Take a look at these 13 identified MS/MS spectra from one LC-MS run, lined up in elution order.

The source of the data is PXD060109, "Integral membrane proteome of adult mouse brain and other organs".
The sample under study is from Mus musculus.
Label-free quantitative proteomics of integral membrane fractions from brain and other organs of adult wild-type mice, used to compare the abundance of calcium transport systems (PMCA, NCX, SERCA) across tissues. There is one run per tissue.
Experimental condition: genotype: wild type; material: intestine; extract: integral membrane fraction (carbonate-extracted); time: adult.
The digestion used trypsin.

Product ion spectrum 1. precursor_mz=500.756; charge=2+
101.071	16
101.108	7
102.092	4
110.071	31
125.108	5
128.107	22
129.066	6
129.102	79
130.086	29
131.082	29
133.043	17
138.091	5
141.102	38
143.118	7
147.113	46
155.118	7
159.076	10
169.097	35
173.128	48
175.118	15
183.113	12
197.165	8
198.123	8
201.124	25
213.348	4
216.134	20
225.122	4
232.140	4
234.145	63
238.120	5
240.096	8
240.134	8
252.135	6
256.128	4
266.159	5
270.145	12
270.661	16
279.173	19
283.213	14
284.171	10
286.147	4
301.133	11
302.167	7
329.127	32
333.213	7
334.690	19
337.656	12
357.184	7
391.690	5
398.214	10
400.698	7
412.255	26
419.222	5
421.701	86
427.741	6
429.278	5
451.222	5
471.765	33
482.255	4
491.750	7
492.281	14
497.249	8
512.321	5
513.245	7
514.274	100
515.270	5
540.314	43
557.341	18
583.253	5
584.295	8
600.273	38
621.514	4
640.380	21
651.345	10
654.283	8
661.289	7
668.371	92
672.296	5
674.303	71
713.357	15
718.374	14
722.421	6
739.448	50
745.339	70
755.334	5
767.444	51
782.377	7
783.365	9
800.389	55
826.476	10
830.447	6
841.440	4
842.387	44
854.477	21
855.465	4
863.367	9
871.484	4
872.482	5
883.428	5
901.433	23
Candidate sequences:
  VTSLSDNHK 99%
Modifications: none
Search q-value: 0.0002
Species: Mus musculus
Order not fixed by the main ion series: none
Peak identities: 129.102 = y1-H2O, 800.389 = y7, 173.128 = a2, 147.113 = y1, 600.273 = y5, 110.071 = H immonium, 130.086 = y1-NH3, 201.124 = b2, 901.433 = y8, 713.357 = y6, 270.145 = b3-H2O, 183.113 = b2-H2O, 398.214 = y3, 284.171 = y2, 783.365 = y7-NH3, 782.377 = y7-H2O, 357.184 = y6(2+), 400.698 = y7(2+), 491.750 = p-H2O(2+), 513.245 = y4, 101.108 = K immonium, 391.690 = y7-H2O(2+), 883.428 = y8-H2O, 583.253 = y5-NH3, 451.222 = y8(2+), 266.159 = y2-H2O
Likely also present: SAPAC[Carbamidomethyl]PQNR, charge 2, m/z 500.73; its peaks: 159.076 = b2, 175.118 = y1, 256.128 = b3, 514.274 = y4, 674.303 = y5, 745.339 = y6

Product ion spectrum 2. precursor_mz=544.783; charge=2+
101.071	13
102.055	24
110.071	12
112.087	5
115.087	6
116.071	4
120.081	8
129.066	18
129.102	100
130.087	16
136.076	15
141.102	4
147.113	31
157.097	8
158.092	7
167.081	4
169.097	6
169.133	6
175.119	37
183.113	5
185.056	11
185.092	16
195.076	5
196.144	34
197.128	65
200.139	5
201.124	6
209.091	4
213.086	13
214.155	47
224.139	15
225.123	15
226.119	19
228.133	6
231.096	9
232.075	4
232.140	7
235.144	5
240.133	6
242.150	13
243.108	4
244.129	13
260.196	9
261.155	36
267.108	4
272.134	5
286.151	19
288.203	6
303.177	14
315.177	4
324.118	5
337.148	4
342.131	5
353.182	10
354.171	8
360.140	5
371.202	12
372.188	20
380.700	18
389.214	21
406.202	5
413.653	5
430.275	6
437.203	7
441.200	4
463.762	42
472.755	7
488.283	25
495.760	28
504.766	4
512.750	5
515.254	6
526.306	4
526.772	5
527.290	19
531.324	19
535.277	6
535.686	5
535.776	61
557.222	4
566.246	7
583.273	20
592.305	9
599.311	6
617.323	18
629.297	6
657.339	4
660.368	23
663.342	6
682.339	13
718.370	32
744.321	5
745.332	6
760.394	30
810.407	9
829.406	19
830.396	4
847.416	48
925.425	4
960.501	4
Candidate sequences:
  QIETEVQNK 99%
Modifications: none
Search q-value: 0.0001
Species: Mus musculus
Order not fixed by the main ion series: none
Peak identities: 129.102 = y1-H2O, 535.776 = p-H2O(2+), 847.416 = y7, 214.155 = a2, 261.155 = y2, 718.370 = y6, 147.113 = y1, 488.283 = y4, 102.055 = E immonium, 389.214 = y3, 583.273 = b5-H2O, 372.188 = y3-NH3, 829.406 = y7-H2O, 617.323 = y5, 130.087 = y1-NH3, 224.139 = b2-H2O, 225.123 = b2-NH3, 242.150 = b2, 101.071 = a1, 244.129 = y2-NH3, 682.339 = b6-H2O, 371.202 = y3-H2O, 353.182 = b3-H2O, 810.407 = b7-H2O, 599.311 = y5-H2O, 360.140 = int ETE, 342.131 = int ETE-H2O, 960.501 = y8, 830.396 = y7-NH3, 925.425 = b8-NH3

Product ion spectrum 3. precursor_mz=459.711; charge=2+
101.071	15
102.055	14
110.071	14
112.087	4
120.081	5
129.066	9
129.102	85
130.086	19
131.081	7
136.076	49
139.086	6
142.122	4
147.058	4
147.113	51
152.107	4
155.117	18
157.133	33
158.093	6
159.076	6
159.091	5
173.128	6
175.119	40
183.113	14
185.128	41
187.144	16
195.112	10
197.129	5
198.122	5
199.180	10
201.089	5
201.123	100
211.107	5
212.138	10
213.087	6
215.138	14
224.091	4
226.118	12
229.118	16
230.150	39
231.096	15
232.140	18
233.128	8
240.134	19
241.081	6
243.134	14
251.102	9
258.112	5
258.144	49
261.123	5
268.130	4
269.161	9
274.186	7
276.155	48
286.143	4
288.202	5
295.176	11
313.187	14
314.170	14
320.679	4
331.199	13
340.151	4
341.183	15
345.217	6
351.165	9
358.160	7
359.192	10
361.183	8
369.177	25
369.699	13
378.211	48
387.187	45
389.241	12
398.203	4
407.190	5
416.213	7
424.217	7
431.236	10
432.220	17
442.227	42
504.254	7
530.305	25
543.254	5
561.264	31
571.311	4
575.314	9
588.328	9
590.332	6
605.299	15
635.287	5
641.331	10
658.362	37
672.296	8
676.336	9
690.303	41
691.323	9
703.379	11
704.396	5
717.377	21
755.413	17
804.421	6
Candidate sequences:
  DLEEAEGR 99%
Modifications: none
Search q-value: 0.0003
Species: Mus musculus
Order not fixed by the main ion series: D1-L2
Peak identities: 201.123 = a2, 690.303 = y6, 175.119 = y1, 561.264 = y5, 232.140 = y2, 432.220 = y4, 229.118 = b2, 102.055 = E immonium, 361.183 = y3, 672.296 = y6-H2O, 358.160 = b3, 158.093 = y1-NH3, 211.107 = b2-H2O, 543.254 = y5-H2O, 340.151 = b3-H2O, 112.087 = R-NH3 immonium

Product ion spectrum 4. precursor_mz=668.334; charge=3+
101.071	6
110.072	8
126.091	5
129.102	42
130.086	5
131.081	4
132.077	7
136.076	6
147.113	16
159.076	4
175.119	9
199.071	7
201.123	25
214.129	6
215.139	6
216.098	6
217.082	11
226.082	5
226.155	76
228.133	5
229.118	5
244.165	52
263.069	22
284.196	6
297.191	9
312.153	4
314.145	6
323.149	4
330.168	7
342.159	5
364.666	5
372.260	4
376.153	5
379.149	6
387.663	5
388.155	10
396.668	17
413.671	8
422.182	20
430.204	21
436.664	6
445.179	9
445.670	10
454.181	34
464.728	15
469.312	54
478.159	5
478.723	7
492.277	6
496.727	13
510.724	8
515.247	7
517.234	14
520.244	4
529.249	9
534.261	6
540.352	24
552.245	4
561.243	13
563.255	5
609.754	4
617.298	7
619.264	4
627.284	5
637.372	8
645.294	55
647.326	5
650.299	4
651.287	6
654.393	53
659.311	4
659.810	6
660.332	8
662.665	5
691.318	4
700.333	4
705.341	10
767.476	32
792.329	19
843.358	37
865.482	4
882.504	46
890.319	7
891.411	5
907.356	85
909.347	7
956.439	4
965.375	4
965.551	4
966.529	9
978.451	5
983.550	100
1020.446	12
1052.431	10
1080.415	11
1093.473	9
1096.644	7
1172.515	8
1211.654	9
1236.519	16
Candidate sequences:
  GRSESQM[Oxidation]DITDINAPKPK 99%
Modifications: oxidation on M7
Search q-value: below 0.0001
Species: Mus musculus
Order not fixed by the main ion series: G1-R2, S3-E4
Peak identities: 983.550 = y9, 907.356 = b8, 226.155 = y2-H2O, 645.294 = b6, 469.312 = y4, 654.393 = y6, 244.165 = y2, 882.504 = y8, 129.102 = y1-H2O, 843.358 = b8-CH4SO, 454.181 = b8(2+), 767.476 = y7, 201.123 = int DI-CO, 540.352 = y5, 263.069 = int M[Oxidation]D, 430.204 = b4, 792.329 = b7, 396.668 = b7(2+), 1236.519 = b11, 147.113 = y1, 517.234 = b5, 561.243 = b10(2+), 1020.446 = b9, 217.082 = int SE, 445.670 = b8-NH3(2+), 388.155 = b7-NH3(2+), 297.191 = int APK, 445.179 = b8-H2O(2+), 966.529 = y9-NH3, 1211.654 = y11, 1172.515 = b11-CH4SO, 510.724 = b9(2+), 637.372 = y6-NH3, 617.298 = a6, 1096.644 = y10, 330.168 = int DIT, 199.071 = int SE-H2O, 492.277 = y9(2+), 314.145 = b6-H2O(2+), 215.139 = int IT, 101.071 = Q immonium, 214.129 = b2, 216.098 = int SQ, 130.086 = y1-NH3, 376.153 = int M[Oxidation]DI, 229.118 = int DI, 627.284 = b6-H2O, 387.663 = b7-H2O(2+), 228.133 = int IN, 478.159 = int SQM[Oxidation]D, 609.754 = b11-H2O(2+), 323.149 = b6(2+), 372.260 = y3, 956.439 = b9-CH4SO, 552.245 = b10-H2O(2+), 865.482 = y8-NH3, 312.153 = int DIT-H2O

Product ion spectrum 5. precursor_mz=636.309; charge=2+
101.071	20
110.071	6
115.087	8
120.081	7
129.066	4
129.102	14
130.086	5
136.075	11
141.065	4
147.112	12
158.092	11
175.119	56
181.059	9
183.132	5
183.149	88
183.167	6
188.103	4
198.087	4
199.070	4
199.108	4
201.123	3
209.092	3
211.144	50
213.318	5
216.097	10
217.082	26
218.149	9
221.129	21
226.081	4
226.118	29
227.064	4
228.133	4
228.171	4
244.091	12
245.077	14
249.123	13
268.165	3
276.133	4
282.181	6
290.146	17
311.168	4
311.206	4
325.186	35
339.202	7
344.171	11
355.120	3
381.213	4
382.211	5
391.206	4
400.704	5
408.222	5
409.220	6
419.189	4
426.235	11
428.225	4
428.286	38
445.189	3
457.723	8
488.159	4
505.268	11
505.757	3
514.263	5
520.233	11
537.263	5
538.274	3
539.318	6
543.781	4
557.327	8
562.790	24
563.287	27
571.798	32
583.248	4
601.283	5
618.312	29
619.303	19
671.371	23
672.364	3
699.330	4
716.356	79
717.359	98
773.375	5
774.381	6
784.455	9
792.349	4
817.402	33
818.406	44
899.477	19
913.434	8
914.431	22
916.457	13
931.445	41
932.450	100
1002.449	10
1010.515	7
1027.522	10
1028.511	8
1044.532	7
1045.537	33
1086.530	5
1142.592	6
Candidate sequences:
  DEQDLNEPLAK 90%
Modifications: none
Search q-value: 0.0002
Species: Mus musculus
Order not fixed by the main ion series: D1-E2, P8-L9
Peak identities: 428.286 = y4, 217.082 = a2, 671.371 = y6, 101.071 = Q immonium, 899.477 = y8, 245.077 = b2, 129.102 = y1-H2O, 147.112 = y1, 505.268 = y9-H2O(2+), 1027.522 = y9, 784.455 = y7, 218.149 = y2, 557.327 = y5, 1010.515 = y9-NH3, 539.318 = y5-H2O, 130.086 = y1-NH3, 488.159 = b4, 227.064 = b2-H2O, 505.757 = y9-NH3(2+), 201.123 = y2-NH3, 355.120 = b3-H2O
Likely also present: GAPLNTPVTEDR, charge 2, m/z 635.33; its peaks: 129.066 = b2, 175.119 = y1, 226.118 = b3, 290.146 = y2, 339.202 = b4, 419.189 = y3, 520.233 = y4, 619.303 = y5, 716.356 = y6, 817.402 = y7, 931.445 = y8, 1044.532 = y9

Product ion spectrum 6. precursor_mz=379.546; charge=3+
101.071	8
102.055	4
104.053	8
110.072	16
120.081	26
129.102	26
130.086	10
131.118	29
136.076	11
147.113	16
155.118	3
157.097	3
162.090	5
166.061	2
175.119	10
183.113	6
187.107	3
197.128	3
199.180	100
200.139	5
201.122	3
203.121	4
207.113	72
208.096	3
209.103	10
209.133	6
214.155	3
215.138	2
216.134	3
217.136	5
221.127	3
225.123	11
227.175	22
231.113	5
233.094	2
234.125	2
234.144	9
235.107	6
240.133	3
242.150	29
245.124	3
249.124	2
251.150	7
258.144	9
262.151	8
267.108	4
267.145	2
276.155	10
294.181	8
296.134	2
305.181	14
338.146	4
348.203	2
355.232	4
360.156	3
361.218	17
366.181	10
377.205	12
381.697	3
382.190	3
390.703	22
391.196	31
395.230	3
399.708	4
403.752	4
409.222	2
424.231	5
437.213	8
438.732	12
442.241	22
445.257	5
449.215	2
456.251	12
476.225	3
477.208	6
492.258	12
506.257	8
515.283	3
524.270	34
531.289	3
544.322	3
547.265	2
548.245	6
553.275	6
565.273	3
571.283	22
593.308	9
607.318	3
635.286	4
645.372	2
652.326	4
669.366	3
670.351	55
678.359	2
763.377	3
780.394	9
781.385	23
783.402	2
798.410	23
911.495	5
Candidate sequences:
  LHPPVTMVSR 90%
Modifications: none
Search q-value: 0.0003
Species: Mus musculus
Order not fixed by the main ion series: L1-H2
Peak identities: 361.218 = y3, 110.072 = H immonium, 492.258 = y4, 175.119 = y1, 593.308 = y5, 262.151 = y2, 104.053 = M immonium, 251.150 = b2, 445.257 = b4, 544.322 = b5, 245.124 = y2-NH3, 645.372 = b6, 348.203 = b3

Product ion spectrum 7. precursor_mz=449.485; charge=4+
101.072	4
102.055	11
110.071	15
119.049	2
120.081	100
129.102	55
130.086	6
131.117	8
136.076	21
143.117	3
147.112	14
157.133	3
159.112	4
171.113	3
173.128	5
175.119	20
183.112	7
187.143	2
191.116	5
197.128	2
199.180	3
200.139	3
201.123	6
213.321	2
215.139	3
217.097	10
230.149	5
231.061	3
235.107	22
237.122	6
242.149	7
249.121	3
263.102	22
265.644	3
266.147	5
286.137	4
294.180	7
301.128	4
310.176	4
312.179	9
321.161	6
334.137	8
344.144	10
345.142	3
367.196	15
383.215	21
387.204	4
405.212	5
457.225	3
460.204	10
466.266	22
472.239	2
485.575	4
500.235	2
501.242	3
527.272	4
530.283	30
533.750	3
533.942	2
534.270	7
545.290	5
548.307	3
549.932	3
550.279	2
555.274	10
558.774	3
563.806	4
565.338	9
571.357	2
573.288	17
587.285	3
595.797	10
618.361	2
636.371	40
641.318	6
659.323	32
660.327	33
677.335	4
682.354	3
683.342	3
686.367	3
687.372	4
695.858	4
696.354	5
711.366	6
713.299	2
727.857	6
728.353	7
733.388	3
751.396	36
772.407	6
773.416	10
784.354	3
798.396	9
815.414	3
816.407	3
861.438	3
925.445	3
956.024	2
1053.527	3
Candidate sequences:
  LQVTYHKNEM[Oxidation]LQFK 99%
Modifications: oxidation on M10
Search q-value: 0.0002
Species: Mus musculus
Order not fixed by the main ion series: L1-Q2, N8-E9, M10-Q12
Peak identities: 120.081 = F immonium, 129.102 = y1-H2O, 136.076 = Y immonium, 110.071 = H immonium, 147.112 = y1, 102.055 = E immonium, 595.797 = y9(2+), 242.149 = b2, 294.180 = y2, 728.353 = y11(2+) M+1, 130.086 = y1-NH3, 727.857 = y11(2+), 405.212 = y3-NH3, 696.354 = y11-CH4SO(2+) M+1, 563.806 = y9-CH4SO(2+), 695.858 = y11-CH4SO(2+), 527.272 = y8(2+), 485.575 = y11(3+), 677.335 = y10(2+), 101.072 = Q immonium, 816.407 = b13-NH3(2+), 861.438 = y7-CH4SO, 682.354 = y5, 1053.527 = y8, 925.445 = y7, 587.285 = y9-NH3(2+), 501.242 = int VTYH, 618.361 = y5-CH4SO, 550.279 = b13(3+)
Likely also present: TKDDIIEFAHR, charge 3, m/z 448.90; its peaks: 175.119 = y1, 230.149 = b2, 312.179 = y2, 383.215 = y3, 460.204 = b4, 530.283 = y4, 573.288 = b5, 659.323 = y5, 686.367 = b6, 772.407 = y6, 815.414 = b7

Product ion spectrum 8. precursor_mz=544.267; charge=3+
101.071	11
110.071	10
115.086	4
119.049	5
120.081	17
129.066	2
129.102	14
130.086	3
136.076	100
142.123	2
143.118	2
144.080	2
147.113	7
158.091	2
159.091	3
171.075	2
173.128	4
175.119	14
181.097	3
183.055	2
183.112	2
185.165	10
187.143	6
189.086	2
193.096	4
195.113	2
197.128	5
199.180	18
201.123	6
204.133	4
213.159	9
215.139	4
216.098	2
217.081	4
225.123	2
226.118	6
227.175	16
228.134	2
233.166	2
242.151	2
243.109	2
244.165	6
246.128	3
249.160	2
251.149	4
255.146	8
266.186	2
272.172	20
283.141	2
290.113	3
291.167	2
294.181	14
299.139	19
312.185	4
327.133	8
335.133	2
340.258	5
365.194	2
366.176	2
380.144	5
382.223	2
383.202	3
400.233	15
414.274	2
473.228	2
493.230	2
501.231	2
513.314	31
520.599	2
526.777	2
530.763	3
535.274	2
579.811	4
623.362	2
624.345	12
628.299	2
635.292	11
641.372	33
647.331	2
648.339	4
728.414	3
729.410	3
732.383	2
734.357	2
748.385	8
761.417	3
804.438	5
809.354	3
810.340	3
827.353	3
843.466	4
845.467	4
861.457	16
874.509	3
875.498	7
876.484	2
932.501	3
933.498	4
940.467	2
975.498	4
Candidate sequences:
  YYTDLNGYQIQPR 99%
Modifications: none
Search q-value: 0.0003
Species: Mus musculus
Order not fixed by the main ion series: T3-L5
Peak identities: 136.076 = Y immonium, 641.372 = y5, 513.314 = y4, 272.172 = y2, 299.139 = a2, 861.457 = y7, 400.233 = y3, 175.119 = y1, 624.345 = y5-NH3, 101.071 = Q immonium, 255.146 = y2-NH3, 327.133 = b2, 226.118 = int QP, 804.438 = y6, 380.144 = int YTD, 975.498 = y8, 217.081 = int TD, 383.202 = y3-NH3, 809.354 = b7-H2O, 827.353 = b7, 228.134 = int LN, 242.151 = int QI, 158.091 = y1-NH3, 335.133 = int NGY, 734.357 = y12(2+), 493.230 = int YTDL, 189.086 = int TD-CO

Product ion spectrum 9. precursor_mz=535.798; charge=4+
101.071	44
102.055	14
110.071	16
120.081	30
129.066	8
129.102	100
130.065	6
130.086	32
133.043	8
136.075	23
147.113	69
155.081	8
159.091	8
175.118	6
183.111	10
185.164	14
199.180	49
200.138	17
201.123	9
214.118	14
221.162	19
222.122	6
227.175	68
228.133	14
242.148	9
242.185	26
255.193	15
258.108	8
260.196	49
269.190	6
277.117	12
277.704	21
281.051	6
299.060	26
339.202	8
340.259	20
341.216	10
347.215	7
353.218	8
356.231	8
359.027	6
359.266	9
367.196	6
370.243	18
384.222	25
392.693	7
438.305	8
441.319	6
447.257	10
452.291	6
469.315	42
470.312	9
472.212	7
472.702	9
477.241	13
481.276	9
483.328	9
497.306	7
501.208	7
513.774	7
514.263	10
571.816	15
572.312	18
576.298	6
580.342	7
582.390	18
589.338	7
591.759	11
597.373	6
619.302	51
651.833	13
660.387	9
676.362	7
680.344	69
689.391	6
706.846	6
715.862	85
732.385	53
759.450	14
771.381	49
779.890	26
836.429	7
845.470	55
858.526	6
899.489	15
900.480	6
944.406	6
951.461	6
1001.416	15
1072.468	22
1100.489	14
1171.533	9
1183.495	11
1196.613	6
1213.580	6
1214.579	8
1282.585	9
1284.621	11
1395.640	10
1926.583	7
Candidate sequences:
  LKQVLQAGC[Carbamidomethyl]SRPWQEVLK 99%
Modifications: carbamidomethylation on C9
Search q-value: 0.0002
Order not fixed by the main ion series: S10-R11, P12-E15
Peak identities: 129.102 = y1-H2O, 715.862 = y12(2+), 680.344 = y11(2+), 147.113 = y1, 260.196 = y2, 771.381 = y13-NH3(2+), 101.071 = Q immonium, 469.315 = b4, 130.086 = y1-NH3, 779.890 = y13(2+), 242.185 = b2, 370.243 = b3, 582.390 = b5, 571.816 = y9(2+), 899.489 = y7, 102.055 = E immonium, 651.833 = y10(2+), 341.216 = int QVL, 359.266 = y3, 159.091 = W immonium, 133.043 = C(cam) immonium, 353.218 = b3-NH3, 836.429 = y14(2+), 676.362 = y17(3+), 347.215 = b6-NH3(2+), 441.319 = a4, 706.846 = y12-H2O(2+), 452.291 = b4-NH3

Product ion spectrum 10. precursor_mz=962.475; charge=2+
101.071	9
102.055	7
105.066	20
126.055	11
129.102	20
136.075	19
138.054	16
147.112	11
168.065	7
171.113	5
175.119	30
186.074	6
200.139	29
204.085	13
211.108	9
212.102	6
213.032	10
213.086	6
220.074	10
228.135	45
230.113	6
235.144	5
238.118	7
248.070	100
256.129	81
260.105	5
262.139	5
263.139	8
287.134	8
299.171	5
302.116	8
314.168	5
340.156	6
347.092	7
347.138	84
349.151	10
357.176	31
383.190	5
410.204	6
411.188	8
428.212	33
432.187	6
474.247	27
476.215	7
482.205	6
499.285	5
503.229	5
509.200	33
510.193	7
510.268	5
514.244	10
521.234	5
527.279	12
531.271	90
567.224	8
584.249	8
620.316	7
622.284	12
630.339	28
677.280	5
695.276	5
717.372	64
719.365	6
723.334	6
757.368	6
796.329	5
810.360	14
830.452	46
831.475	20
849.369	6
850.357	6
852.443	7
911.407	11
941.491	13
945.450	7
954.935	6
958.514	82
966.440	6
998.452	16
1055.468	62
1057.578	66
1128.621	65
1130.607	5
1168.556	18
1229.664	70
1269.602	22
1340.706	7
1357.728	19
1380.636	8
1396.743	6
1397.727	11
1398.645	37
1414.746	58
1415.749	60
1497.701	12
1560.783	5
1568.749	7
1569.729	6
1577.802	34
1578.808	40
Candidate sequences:
  SC[Carbamidomethyl]VYGQTAVQLSVGPMAR 99%
Modifications: carbamidomethylation on C2
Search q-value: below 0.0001
Species: Mus musculus
Order not fixed by the main ion series: S1-C2, P15-A17
Peak identities: 248.070 = b2, 531.271 = y5, 347.138 = b3, 958.514 = y9, 1229.664 = y12, 1057.578 = y10, 1128.621 = y11, 717.372 = y7, 1415.749 = y14 M+1, 1414.746 = y14, 830.452 = y8, 228.135 = int VQ, 1578.808 = y15 M+1, 1577.802 = y15, 175.119 = y1, 200.139 = int VQ-CO, 630.339 = y6, 474.247 = y4, 136.075 = Y immonium, 1357.728 = y13, 941.491 = y9-NH3, 1397.727 = y14-NH3, 349.151 = int YGQ, 220.074 = a2, 514.244 = y5-NH3, 101.071 = Q immonium, 263.139 = int VY, 287.134 = int GQT, 567.224 = b5, 1340.706 = y13-NH3, 212.102 = int QT-H2O, 230.113 = int QT, 966.440 = b9, 1396.743 = y14-H2O, 695.276 = b6, 299.171 = int AVQ, 796.329 = b7, 677.280 = b6-H2O, 171.113 = int AV, 1560.783 = y15-NH3, 260.105 = int C[Carbamidomethyl]V, 235.144 = int VY-CO

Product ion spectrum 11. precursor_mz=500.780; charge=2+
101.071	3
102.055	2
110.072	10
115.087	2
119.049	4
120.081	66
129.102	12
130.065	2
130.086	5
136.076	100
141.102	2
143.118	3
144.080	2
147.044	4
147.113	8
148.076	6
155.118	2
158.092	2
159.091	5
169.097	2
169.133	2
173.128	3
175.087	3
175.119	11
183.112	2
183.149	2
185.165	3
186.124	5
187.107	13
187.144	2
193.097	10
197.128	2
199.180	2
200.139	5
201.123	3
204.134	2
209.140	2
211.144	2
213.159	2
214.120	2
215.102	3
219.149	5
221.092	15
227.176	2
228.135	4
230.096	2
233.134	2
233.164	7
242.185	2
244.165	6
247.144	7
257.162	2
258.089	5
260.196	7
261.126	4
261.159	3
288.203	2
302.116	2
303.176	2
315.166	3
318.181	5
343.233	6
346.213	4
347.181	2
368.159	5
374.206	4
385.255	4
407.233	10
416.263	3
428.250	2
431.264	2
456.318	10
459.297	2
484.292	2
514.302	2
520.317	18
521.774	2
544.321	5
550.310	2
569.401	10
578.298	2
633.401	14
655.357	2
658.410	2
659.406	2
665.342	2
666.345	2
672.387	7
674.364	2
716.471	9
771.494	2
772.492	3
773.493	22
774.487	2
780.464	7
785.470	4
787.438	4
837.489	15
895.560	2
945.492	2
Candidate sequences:
  YGFLLM[Oxidation]LK 99%
Modifications: oxidation on M6
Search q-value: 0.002
Order not fixed by the main ion series: none
Peak identities: 136.076 = Y immonium, 120.081 = F immonium, 773.493 = y7-CH4SO, 520.317 = y4, 837.489 = y7, 221.092 = b2, 633.401 = y5, 129.102 = y1-H2O, 407.233 = y3, 456.318 = y4-CH4SO, 193.097 = a2, 569.401 = y5-CH4SO, 716.471 = y6-CH4SO, 147.113 = y1, 780.464 = y6, 233.164 = int FL-CO, 260.196 = y2, 343.233 = y3-CH4SO, 368.159 = b3, 318.181 = int GFL, 130.086 = y1-NH3, 261.126 = int LM[Oxidation], 261.159 = int FL, 227.176 = int LL, 233.134 = int LM[Oxidation]-CO, 199.180 = int LL-CO, 431.264 = int GFLL, 242.185 = y2-H2O

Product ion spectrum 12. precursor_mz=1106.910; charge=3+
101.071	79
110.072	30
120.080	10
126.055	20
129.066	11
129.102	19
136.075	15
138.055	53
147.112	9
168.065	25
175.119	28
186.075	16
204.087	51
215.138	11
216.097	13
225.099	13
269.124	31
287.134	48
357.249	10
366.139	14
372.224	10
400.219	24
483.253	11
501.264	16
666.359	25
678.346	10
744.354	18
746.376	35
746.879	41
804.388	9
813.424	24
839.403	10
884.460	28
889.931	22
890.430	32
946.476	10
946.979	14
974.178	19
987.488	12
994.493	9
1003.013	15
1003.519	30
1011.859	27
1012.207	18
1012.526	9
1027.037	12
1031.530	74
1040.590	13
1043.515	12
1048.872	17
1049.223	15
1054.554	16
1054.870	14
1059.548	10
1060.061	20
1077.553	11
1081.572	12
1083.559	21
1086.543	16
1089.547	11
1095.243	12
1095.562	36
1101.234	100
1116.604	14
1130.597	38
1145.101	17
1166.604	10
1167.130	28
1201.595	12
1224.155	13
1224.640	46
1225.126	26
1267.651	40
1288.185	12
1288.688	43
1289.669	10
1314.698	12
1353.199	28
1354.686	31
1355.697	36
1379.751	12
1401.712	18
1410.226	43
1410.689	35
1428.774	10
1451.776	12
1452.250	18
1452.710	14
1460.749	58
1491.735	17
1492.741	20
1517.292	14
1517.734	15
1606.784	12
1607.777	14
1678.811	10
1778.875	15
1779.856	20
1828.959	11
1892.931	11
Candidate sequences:
  ASQLTNEKDTLILITADHSHVFAFGGYTLR 99%
Modifications: none
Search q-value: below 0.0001
Species: Mus musculus
Order not fixed by the main ion series: A1-Q3, N6-E7, T10-L11, G26-L29
Peak identities: 1101.234 = p-NH3(3+), 101.071 = Q immonium, 1031.530 = y9, 287.134 = b3, 746.879 = y13(2+) M+1, 1267.651 = y11, 1130.597 = y10, 1355.697 = b25(2+), 746.376 = y13(2+), 890.430 = y16(2+) M+1, 269.124 = b3-H2O, 1354.686 = y12, 110.072 = H immonium, 1003.519 = y18(2+) M+1, 175.119 = y1, 884.460 = y8, 666.359 = y6, 400.219 = b4, 813.424 = y7, 889.931 = y16(2+), 1492.741 = y13 M+1, 744.354 = b7, 1491.735 = y13, 501.264 = b5, 1086.543 = b20-NH3(2+), 136.075 = Y immonium, 1003.013 = y18(2+), 1778.875 = y16, 1607.777 = y14 M+1, 946.979 = y17(2+) M+1, 1224.155 = y22(2+), 1201.595 = b11, 1288.185 = y23(2+), 987.488 = b9, 1314.698 = b12, 1606.784 = y14, 483.253 = b5-H2O, 839.403 = y15(2+), 120.080 = F immonium, 1166.604 = y21(2+), 372.224 = y3-NH3, 1059.548 = y19(2+), 946.476 = y17(2+), 994.493 = y18-NH3(2+)

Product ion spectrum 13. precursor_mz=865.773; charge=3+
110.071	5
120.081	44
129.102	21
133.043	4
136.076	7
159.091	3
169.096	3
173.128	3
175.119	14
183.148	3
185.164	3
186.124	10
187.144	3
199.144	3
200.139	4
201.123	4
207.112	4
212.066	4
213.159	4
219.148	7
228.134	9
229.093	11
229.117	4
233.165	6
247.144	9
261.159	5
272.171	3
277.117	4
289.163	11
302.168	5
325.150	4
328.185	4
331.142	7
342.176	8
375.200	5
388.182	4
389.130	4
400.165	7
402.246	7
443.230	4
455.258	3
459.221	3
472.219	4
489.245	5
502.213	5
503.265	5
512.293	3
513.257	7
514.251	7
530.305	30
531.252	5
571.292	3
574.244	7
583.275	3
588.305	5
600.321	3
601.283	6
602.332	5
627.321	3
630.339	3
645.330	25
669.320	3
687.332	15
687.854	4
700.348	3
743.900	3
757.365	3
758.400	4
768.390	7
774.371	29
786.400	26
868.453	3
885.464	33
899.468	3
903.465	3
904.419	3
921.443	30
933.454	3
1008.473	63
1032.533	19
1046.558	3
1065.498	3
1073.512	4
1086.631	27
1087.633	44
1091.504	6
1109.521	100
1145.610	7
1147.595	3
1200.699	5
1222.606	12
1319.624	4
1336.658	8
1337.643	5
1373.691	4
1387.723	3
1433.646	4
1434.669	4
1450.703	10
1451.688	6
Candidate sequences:
  GKSDADLVVFLNNLTSFEDQLNR 99%
Modifications: none
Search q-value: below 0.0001
Species: Mus musculus
Order not fixed by the main ion series: G1-K2, S3-D4
Peak identities: 1109.521 = y9, 1008.473 = y8, 120.081 = F immonium, 885.464 = b9, 921.443 = y7, 530.305 = y4, 774.371 = y6, 786.400 = b8, 645.330 = y5, 1032.533 = b10, 687.332 = b7, 175.119 = y1, 1222.606 = y10, 229.093 = int NN, 289.163 = y2, 1450.703 = y12, 186.124 = b2, 228.134 = int LN, 247.144 = int VF, 342.176 = int LNN, 1336.658 = y11, 402.246 = y3, 574.244 = b6, 1145.610 = b11, 219.148 = int VF-CO, 768.390 = b8-H2O, 233.165 = int FL-CO, 1091.504 = y9-H2O, 375.200 = int FLN, 261.159 = int FL, 489.245 = int FLNN, 1373.691 = b13, 443.230 = b9(2+), 201.123 = int DL-CO, 200.139 = int LN-CO, 328.185 = int DLV, 758.400 = a8, 1433.646 = y12-NH3, 213.159 = int LV, 1319.624 = y11-NH3, 388.182 = b4, 277.117 = int FE, 229.117 = int DL, 389.130 = int SDAD, 169.096 = b2-NH3, 669.320 = b7-H2O, 455.258 = int LNNL, 627.321 = y5-H2O, 199.144 = int VV, 185.164 = int LV-CO, 868.453 = b9-NH3, 904.419 = y7-NH3, 743.900 = b14(2+), 459.221 = b5, 512.293 = y4-H2O, 630.339 = b12(2+)